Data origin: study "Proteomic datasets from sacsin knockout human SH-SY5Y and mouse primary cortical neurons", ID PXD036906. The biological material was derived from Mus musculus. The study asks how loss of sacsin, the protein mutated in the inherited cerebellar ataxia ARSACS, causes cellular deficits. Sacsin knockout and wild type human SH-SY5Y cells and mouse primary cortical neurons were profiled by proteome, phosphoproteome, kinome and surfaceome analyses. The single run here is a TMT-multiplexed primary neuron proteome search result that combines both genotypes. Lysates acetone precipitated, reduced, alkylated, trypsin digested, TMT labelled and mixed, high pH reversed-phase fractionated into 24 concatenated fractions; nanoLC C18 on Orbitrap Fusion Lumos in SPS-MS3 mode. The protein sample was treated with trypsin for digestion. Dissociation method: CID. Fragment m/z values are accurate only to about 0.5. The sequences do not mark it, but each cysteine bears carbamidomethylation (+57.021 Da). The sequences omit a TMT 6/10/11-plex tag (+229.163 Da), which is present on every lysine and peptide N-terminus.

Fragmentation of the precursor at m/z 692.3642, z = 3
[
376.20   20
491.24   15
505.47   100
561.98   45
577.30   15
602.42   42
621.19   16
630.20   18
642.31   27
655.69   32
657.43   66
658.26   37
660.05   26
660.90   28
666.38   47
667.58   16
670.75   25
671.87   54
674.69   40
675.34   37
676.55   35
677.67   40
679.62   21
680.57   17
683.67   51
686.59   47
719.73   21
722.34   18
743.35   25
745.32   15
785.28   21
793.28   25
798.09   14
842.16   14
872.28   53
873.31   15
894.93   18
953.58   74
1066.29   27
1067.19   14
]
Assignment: SEAIIEHLCASEFALR (confidence 99%)
Modified residues: only the fixed ones | Molecular formula: C88[13C]4H148N23[15N]O28S | Mass error: -0.6 ppm | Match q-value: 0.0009 | Source protein: Secreted frizzled-related protein 1 (Sfrp1, Q8C4U3) | Location: 195-210 | Protein's organism: Mus musculus | Stretches of unproven order: S1-I4, S11-E12, F13-A14, L15-R16
Identified fragments:
* 505.47 = b7^2
* 561.98 = b8^2
* 602.42 = y10^2
* 630.20 = b4
* 642.31 = b9^2
* 677.67 = b10^2
* 686.59 = precursor-18^3
* 722.34 = y6
* 743.35 = b5
* 785.28 = b12^2
* 793.28 = y7
* 872.28 = b6
* 873.31 = b6 13C
* 894.93 = b14^2
* 953.58 = y8
* 1066.29 = y9
* 1067.19 = y9 13C